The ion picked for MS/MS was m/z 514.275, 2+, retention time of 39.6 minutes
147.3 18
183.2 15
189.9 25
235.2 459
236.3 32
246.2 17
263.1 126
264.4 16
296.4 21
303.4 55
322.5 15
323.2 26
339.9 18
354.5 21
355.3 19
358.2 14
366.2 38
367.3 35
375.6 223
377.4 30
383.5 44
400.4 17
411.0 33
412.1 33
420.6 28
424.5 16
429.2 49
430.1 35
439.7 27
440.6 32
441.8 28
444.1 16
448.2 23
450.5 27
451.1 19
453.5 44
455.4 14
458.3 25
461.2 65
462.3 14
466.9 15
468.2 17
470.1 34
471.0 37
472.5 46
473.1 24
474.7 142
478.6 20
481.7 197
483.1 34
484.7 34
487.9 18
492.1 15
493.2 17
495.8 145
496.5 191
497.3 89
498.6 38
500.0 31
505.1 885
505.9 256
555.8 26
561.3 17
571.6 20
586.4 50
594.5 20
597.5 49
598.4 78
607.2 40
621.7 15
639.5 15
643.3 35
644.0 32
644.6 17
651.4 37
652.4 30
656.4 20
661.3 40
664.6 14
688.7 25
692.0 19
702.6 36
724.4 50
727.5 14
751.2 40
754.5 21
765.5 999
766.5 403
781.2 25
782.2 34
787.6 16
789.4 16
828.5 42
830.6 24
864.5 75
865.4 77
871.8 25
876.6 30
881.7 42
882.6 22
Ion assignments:
235.2,a2
263.1,b2
505.1,parent-H2O++
765.5,y6
766.5,y6 isotope
782.2,b6
Sequence: YVNEYLVK
Certainty: fair
Runners-up: none
Neutral mass: 1026.535 Da

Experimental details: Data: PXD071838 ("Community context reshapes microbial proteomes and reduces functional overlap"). Digest: trypsin. Fragmentation type: CID. The fragment scans are low resolution (about ±0.5 m/z).